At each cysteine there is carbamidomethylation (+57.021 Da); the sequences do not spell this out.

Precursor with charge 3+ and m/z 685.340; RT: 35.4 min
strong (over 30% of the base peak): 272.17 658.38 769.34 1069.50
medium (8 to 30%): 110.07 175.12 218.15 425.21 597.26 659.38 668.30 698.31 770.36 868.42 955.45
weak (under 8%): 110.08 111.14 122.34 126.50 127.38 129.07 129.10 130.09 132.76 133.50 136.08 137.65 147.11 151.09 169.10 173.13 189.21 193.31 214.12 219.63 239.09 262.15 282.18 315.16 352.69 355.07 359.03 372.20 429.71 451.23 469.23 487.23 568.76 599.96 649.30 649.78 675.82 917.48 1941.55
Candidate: [Acetyl]-ASELSRLSVNSVTAGDYSR - probable, 90%
Intensity explained: 31%; Bonds covered: 9 of 18; Source protein: Translin (TSN, Q15631); Neutral mass: 2052.998 Da
Matched peaks:
769.34,y7
1069.50,y10
955.45,y9
597.26,y5
668.30,y6
868.42,y8
425.21,y3
175.12,y1
262.15,y2
136.08,immonium Y

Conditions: Organism: Homo sapiens. Ion dissociation was performed by HCD.